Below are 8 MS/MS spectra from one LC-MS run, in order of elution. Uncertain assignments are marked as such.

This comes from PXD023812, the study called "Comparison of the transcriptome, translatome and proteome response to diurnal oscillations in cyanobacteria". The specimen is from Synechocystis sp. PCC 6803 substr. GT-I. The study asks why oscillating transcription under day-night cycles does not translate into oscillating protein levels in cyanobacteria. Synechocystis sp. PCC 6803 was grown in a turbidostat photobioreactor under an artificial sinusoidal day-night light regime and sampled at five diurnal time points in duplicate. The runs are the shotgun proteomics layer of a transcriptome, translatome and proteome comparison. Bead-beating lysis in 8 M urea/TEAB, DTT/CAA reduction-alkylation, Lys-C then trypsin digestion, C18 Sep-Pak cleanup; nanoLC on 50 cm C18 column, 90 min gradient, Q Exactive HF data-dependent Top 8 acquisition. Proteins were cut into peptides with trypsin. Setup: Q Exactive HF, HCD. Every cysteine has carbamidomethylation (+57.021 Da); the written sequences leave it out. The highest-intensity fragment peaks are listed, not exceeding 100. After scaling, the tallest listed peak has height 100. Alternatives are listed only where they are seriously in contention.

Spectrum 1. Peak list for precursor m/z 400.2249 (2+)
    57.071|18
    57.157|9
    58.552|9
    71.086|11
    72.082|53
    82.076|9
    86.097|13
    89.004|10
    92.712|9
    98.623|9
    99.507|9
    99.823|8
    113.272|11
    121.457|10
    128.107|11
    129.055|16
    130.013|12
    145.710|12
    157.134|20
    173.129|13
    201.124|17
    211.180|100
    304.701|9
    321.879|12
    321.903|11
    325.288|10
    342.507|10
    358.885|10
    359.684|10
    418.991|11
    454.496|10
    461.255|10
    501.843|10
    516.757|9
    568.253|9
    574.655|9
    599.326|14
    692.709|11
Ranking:
- VTGGNVPR (confidence 60%)
- another sequence or form (confidence 40%)
Identified fragments: 599.326 y6; 201.124 b2; 173.129 a2; 72.082 Imm-V

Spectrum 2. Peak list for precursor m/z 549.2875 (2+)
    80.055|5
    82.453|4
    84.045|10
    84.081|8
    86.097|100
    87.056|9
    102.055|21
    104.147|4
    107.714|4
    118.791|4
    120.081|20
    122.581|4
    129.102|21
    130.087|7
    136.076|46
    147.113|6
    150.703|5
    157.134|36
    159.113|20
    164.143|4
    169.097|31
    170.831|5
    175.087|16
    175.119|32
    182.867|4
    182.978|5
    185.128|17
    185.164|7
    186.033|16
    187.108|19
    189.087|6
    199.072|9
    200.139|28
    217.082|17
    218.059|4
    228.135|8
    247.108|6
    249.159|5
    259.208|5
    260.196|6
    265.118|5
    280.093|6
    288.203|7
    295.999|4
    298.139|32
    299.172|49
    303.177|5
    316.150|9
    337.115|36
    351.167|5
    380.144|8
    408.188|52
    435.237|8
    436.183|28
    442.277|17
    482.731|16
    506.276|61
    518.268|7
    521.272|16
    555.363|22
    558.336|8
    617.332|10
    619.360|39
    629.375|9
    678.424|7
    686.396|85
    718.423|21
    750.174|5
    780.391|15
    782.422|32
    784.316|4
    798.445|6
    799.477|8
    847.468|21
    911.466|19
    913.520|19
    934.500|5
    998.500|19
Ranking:
- VSEYIAM(ox)LR (confidence 99%)
Mods: oxidation on M7
Precursor mass error: +1.6 ppm
Species: Synechocystis sp.
Order not fixed by the main ion series: none
Identified fragments: 175.119 y1; 288.203 y2; 435.237 y3; 506.276 y4; 619.360 y5; 782.422 y6; 911.466 y7; 998.500 y8; 187.108 b2; 316.150 b3; 442.277 y4-64; 555.363 y5-64; 718.423 y6-64; 847.468 y7-64; 934.500 y8-64; 169.097 b2-18; 298.139 b3-18; 159.113 a2; 380.144 internal-SEY; 84.045 Imm-E-18; 86.097 Imm-L/I; 102.055 Imm-E; 136.076 Imm-Y

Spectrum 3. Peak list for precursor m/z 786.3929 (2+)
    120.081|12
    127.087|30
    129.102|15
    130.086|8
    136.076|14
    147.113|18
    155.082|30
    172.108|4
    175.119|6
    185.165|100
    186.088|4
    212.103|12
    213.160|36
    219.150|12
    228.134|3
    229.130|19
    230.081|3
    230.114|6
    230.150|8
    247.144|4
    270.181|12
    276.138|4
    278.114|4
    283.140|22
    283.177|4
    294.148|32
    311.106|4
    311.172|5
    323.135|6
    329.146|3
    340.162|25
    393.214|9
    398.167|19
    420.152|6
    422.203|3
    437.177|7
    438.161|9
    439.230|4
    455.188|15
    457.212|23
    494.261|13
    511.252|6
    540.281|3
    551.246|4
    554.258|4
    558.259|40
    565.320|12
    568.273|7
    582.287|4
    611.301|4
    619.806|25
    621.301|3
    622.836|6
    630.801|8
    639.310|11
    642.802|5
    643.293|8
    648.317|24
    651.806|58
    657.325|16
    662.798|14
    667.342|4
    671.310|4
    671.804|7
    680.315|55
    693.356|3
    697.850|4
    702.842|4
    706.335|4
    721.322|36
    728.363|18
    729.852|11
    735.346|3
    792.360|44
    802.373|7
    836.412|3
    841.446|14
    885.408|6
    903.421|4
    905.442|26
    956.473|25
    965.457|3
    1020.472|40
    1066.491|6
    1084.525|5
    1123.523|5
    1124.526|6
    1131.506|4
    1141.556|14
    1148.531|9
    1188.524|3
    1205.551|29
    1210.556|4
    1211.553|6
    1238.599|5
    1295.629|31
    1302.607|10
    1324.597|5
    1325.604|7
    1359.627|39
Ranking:
- IVGPGQDLAYTYM(ox)K (confidence 99%)
Mods: oxidation on M13
Precursor mass error: +0.7 ppm
Species: Synechocystis sp.
Order not fixed by the main ion series: none
Identified fragments: 147.113 y1; 294.148 y2; 457.212 y3; 558.259 y4; 721.322 y5; 792.360 y6; 905.442 y7; 1020.472 y8; 1148.531 y9; 1205.551 y10; 1302.607 y11; 651.806 y11^2+; 1359.627 y12; 680.315 y12^2+; 729.852 y13^2+; 213.160 b2; 270.181 b3; 667.342 b7; 129.102 y1-18; 130.086 y1-17; 230.150 y2-64; 276.138 y2-18; 393.214 y3-64; 494.261 y4-64; 657.325 y5-64; 728.363 y6-64; 841.446 y7-64; 956.473 y8-64; 1084.525 y9-64; 1131.506 y9-17; 1141.556 y10-64; 1188.524 y10-17; 1238.599 y11-64; 619.806 y11-64^2+; 642.802 y11-18^2+; 643.293 y11-17^2+; 1295.629 y12-64; 648.317 y12-64^2+; 671.310 y12-18^2+; 671.804 y12-17^2+; 697.850 y13-64^2+; 185.165 a2; 127.087 internal-GP-28; 155.082 internal-GP; 186.088 internal-GQ; 212.103 internal-GPG; 283.140 internal-PGQ; 311.106 internal-YM(ox); 311.172 internal-VGPG; 340.162 internal-GPGQ; 398.167 internal-PGQD; 511.252 internal-PGQDL; 582.287 internal-PGQDLA; 136.076 Imm-Y
Apparently also in the isolation window: FVNSGTEACMSVLR, 2+, precursor 785.87. Ions: 175.119 y1; 247.144 b2; 836.412 y7; 965.457 y8; 1123.523 y10; 1210.556 y11; 1324.597 y12

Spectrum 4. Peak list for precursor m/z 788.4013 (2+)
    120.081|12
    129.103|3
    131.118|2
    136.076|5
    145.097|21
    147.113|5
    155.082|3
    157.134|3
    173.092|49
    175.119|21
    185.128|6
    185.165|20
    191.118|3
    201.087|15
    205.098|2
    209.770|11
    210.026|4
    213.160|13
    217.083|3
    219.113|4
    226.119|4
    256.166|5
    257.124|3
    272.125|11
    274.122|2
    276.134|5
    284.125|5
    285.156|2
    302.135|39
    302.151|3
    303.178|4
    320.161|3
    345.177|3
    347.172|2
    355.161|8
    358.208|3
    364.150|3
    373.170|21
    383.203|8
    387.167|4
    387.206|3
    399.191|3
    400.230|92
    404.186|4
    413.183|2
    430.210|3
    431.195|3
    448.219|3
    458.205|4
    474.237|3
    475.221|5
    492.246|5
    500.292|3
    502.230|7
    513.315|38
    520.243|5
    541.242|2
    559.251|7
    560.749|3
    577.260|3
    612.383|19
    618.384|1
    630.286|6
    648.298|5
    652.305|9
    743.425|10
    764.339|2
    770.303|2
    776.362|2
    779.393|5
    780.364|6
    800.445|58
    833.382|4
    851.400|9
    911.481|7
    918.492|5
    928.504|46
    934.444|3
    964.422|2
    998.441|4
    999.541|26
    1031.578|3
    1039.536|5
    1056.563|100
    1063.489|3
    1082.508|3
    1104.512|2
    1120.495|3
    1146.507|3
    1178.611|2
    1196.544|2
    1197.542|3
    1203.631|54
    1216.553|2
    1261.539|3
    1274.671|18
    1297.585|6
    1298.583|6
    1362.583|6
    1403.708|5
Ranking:
- TAEAFGAQGMVLPQR (confidence 99%)
Mods: none
Precursor mass error: +0.3 ppm
Species: Synechocystis sp.
Order not fixed by the main ion series: T1-A2
Identified fragments: 175.119 y1; 303.178 y2; 400.230 y3; 513.315 y4; 612.383 y5; 743.425 y6; 800.445 y7; 928.504 y8; 999.541 y9; 1056.563 y10; 1203.631 y11; 1274.671 y12; 1403.708 y13; 173.092 b2; 302.135 b3; 373.170 b4; 520.243 b5; 577.260 b6; 648.298 b7; 776.362 b8; 833.382 b9; 964.422 b10; 1063.489 b11; 383.203 y3-17; 911.481 y8-17; 1039.536 y10-17; 155.082 b2-18; 284.125 b3-18; 355.161 b4-18; 502.230 b5-18; 559.251 b6-18; 630.286 b7-18; 145.097 a2; 345.177 a4; 492.246 a5; 779.393 p-18^2+; 185.165 internal-VL-28; 191.118 internal-AF-28; 201.087 internal-AE; 205.098 internal-FG; 213.160 internal-VL; 219.113 internal-AF; 226.119 internal-PQ; 257.124 internal-GAQ; 272.125 internal-AEA; 276.134 internal-AFG; 347.172 internal-AFGA; 120.081 Imm-F

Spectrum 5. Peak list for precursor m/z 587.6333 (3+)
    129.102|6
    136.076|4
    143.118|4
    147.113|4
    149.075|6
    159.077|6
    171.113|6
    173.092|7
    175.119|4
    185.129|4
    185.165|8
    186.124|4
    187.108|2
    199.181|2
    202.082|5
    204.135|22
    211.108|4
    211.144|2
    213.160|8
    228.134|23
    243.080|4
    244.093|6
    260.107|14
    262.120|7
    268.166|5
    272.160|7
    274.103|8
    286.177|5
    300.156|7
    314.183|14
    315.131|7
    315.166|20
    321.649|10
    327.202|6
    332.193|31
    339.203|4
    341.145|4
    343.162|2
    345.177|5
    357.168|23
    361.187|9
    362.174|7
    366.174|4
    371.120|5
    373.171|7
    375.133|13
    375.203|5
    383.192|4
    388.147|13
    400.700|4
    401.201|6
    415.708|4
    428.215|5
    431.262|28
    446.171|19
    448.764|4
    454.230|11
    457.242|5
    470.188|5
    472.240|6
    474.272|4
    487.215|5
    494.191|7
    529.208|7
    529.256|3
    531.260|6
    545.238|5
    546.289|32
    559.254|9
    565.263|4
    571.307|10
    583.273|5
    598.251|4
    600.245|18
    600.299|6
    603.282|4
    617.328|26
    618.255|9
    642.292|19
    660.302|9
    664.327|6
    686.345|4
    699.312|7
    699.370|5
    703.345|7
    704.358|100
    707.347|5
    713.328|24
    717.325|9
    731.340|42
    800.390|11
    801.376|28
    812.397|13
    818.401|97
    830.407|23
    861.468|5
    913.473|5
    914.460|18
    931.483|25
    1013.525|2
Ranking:
- MQDAITAVINSADVQGK (confidence 99%)
Mods: none
Precursor mass error: +0.4 ppm
Species: Synechocystis sp.
Order not fixed by the main ion series: M1-Q2
Identified fragments: 147.113 y1; 204.135 y2; 332.193 y3; 431.262 y4; 546.289 y5; 617.328 y6; 704.358 y7; 818.401 y8; 931.483 y9; 260.107 b2; 375.133 b3; 446.171 b4; 559.254 b5; 660.302 b6; 731.340 b7; 830.407 b8; 129.102 y1-18; 186.124 y2-18; 187.108 y2-17; 314.183 y3-18; 315.166 y3-17; 600.299 y6-17; 686.345 y7-18; 800.390 y8-18; 801.376 y8-17; 400.700 y8-18^2+; 913.473 y9-18; 914.460 y9-17; 457.242 y9-18^2+; 1013.525 y10-17; 243.080 b2-17; 642.292 b6-18; 713.328 b7-18; 812.397 b8-18; 531.260 a5; 703.345 a7; 143.118 internal-AV-28; 159.077 internal-SA; 171.113 internal-AV; 173.092 internal-TA; 185.129 internal-AI; 185.165 internal-VI-28; 202.082 internal-NS; 213.160 internal-VI; 228.134 internal-IN; 244.093 internal-QD; 268.166 internal-AIT-18; 272.160 internal-TAV; 274.103 internal-SAD; 286.177 internal-AIT; 300.156 internal-DAI; 315.131 internal-QDA; 327.202 internal-VIN; 343.162 internal-DVQ; 373.171 internal-SADV; 388.147 internal-NSAD; 401.201 internal-DAIT; 428.215 internal-QDAI

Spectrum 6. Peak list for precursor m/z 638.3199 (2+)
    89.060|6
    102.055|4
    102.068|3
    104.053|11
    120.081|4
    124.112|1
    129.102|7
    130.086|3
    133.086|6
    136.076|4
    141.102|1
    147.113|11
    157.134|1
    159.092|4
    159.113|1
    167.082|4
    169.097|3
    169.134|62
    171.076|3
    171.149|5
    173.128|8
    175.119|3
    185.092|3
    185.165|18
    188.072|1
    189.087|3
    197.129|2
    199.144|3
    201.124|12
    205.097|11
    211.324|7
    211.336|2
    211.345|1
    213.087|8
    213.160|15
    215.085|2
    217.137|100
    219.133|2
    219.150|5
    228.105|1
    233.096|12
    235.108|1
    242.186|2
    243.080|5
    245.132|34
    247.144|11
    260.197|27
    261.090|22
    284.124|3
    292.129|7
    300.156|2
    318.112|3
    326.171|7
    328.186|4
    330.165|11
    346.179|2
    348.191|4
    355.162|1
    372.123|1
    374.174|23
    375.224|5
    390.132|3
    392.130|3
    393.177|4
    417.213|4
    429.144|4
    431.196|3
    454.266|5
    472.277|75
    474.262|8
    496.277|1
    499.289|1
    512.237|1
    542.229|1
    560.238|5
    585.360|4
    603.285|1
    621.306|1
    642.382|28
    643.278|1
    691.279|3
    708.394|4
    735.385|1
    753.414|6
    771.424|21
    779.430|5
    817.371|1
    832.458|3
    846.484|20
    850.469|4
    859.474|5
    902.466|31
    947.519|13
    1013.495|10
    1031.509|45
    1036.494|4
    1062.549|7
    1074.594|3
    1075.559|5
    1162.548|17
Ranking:
- IMEMEGLPDLK (confidence 99%)
Mods: none
Precursor mass error: +0.2 ppm
Species: Synechocystis sp.
Order not fixed by the main ion series: none
Identified fragments: 147.113 y1; 260.197 y2; 375.224 y3; 472.277 y4; 585.360 y5; 642.382 y6; 771.424 y7; 902.466 y8; 1031.509 y9; 1162.548 y10; 245.132 b2; 374.174 b3; 691.279 b6; 129.102 y1-18; 130.086 y1-17; 242.186 y2-18; 454.266 y4-18; 753.414 y7-18; 1013.495 y9-18; 217.137 a2; 346.179 a3; 185.092 internal-PD-28; 213.087 internal-PD; 233.096 internal-ME-28; 243.080 internal-ME-18; 261.090 internal-ME; 300.156 internal-EGL; 318.112 internal-MEG; 326.171 internal-LPD; 372.123 internal-EME-18; 390.132 internal-EME; 392.130 internal-MEM; 431.196 internal-MEGL; 102.055 Imm-E; 104.053 Imm-M

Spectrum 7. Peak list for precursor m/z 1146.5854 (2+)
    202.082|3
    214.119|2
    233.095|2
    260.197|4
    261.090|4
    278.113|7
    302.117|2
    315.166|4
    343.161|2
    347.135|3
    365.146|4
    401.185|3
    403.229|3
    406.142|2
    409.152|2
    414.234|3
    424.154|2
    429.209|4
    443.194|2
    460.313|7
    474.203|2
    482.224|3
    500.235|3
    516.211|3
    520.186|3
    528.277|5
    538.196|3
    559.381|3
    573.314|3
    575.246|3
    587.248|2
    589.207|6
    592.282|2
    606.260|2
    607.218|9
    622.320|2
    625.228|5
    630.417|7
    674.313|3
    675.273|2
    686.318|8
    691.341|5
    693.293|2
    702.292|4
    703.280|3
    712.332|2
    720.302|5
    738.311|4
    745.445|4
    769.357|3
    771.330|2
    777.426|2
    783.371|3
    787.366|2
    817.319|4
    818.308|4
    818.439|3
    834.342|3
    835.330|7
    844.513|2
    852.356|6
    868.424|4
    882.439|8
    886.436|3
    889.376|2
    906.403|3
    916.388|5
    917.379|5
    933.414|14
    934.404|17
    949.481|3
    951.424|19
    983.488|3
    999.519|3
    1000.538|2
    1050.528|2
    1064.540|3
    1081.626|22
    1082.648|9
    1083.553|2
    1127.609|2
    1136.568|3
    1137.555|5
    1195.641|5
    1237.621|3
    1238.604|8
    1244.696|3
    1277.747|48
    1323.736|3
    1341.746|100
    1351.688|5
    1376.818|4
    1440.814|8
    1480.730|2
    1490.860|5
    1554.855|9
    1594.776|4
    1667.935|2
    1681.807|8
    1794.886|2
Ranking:
- EMYNSLNVPVPGM(ox)VDAVTVLK (confidence 99%)
Mods: oxidation on M13
Precursor mass error: +0.9 ppm
Species: Synechocystis sp.
Order not fixed by the main ion series: E1-M2, P11-M13, T18-V19, L20-K21
Identified fragments: 260.197 y2; 460.313 y4; 559.381 y5; 630.417 y6; 745.445 y7; 844.513 y8; 573.314 y11^2+; 1244.696 y12; 1341.746 y13; 1440.814 y14; 1554.855 y15; 1667.935 y16; 261.090 b2; 424.154 b3; 538.196 b4; 625.228 b5; 738.311 b6; 852.356 b7; 951.424 b8; 1081.626 y11-64; 1127.609 y11-18; 1277.747 y13-64; 1323.736 y13-18; 1376.818 y14-64; 1490.860 y15-64; 406.142 b3-18; 520.186 b4-18; 607.218 b5-18; 720.302 b6-18; 834.342 b7-18; 835.330 b7-17; 933.414 b8-18; 934.404 b8-17; 233.095 a2; 202.082 internal-NS; 214.119 internal-NV; 278.113 internal-YN; 302.117 internal-PGM(ox); 315.166 internal-NSL; 347.135 internal-YNS-18; 365.146 internal-YNS; 401.185 internal-VPGM(ox); 409.152 internal-MYN; 414.234 internal-SLNV; 429.209 internal-NSLN; 516.211 internal-PGM(ox)VD; 587.248 internal-PGM(ox)VDA

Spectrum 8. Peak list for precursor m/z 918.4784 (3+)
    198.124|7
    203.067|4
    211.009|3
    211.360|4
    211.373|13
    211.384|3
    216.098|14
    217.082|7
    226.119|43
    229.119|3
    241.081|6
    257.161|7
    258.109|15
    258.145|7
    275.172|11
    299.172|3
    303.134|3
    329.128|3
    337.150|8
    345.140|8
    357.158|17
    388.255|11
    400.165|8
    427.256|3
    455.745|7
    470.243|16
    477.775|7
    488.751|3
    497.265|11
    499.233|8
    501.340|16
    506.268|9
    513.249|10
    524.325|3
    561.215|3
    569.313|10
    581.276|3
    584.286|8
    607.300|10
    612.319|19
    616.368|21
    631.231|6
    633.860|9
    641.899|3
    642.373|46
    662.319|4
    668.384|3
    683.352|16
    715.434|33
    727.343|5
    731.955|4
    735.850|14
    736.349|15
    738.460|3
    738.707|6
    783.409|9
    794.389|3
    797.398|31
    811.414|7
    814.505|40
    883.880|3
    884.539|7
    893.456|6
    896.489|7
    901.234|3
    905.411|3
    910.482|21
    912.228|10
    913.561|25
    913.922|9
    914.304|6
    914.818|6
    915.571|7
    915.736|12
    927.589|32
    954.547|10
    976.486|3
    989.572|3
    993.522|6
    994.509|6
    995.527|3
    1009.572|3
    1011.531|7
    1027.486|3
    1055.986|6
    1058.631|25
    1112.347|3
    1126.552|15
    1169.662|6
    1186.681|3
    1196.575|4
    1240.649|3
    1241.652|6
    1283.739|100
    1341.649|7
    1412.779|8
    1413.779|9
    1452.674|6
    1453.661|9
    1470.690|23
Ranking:
- VPACALANLTDSQEPQMLVVDLLQK (confidence 95%)
Mods: only the fixed ones
Precursor mass error: -0.2 ppm
Species: Synechocystis sp.
Order not fixed by the main ion series: V1-A5, S12-Q13, Q24-K25
Identified fragments: 275.172 y2; 388.255 y3; 501.340 y4; 616.368 y5; 715.434 y6; 814.505 y7; 927.589 y8; 1058.631 y9; 1186.681 y10; 1283.739 y11; 642.373 y11^2+; 1412.779 y12; 499.233 b5; 612.319 b6; 683.352 b7; 797.398 b8; 910.482 b9; 1011.531 b10; 1126.552 b11; 1341.649 b13; 1470.690 b14; 257.161 y2-18; 258.145 y2-17; 1169.662 y10-17; 633.860 y11-17^2+; 893.456 b9-17; 993.522 b10-18; 994.509 b10-17; 1452.674 b14-18; 1453.661 b14-17; 198.124 internal-PQ-28; 203.067 internal-DS; 216.098 internal-SQ; 217.082 internal-TD; 226.119 internal-PQ; 229.119 internal-DL; 258.109 internal-QE; 299.172 internal-LAN; 329.128 internal-PAC; 345.140 internal-SQE; 357.158 internal-PQM; 400.165 internal-PACA; 427.256 internal-LVVD; 470.243 internal-PQML; 513.249 internal-PACAL; 569.313 internal-PQMLV; 584.286 internal-PACALA; 668.384 internal-PQMLVV; 1413.779 y12 isotope